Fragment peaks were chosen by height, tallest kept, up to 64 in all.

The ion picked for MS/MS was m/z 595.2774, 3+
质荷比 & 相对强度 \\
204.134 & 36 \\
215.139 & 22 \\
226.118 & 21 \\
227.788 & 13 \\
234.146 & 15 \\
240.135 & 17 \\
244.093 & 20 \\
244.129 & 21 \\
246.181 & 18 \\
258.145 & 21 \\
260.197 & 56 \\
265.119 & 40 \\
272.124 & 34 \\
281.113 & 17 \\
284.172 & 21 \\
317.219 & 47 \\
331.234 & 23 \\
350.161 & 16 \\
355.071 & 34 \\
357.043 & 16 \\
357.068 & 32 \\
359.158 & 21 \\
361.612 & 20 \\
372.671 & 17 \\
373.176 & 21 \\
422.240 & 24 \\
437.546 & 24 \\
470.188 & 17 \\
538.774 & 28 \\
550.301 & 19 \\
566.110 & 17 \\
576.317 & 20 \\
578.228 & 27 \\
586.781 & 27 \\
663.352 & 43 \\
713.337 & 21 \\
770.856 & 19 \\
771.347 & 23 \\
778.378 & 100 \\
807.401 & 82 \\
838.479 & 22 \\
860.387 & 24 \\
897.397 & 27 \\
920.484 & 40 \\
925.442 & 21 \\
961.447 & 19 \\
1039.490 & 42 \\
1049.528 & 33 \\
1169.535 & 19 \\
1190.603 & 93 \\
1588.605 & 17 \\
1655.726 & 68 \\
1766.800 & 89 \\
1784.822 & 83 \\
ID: KDN[Deamidated]EKENFDSNMAIK
Probability correct: 0.98
Calculated mass: 1782.8094 Da
Precursor mass error: +0.5 ppm
Bond coverage: 10 of 14
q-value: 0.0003
Organism: Saccharomyces cerevisiae
Order not fixed by the main ion series: E4-E6, N11-M12, I14-K15
Ions assigned:
226.118	b2-H2O
244.129	b2
260.197	y2
331.234	y3
359.158	b3
373.176	b6 2+
470.188	b4-H2O
576.317	y5
663.352	y6
713.337	y12 2+
770.856	y13 2+
778.378	y7
925.442	y8
1039.490	y9
1655.726	y14

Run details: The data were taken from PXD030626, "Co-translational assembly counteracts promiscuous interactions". Biological source: Saccharomyces cerevisiae. Sample conditions: material: affinity pull-down eluate. Digestion protease: trypsin. Which instrument? Orbitrap Fusion Lumos. Charge deconvolution was applied to those fragments whose charge was readable.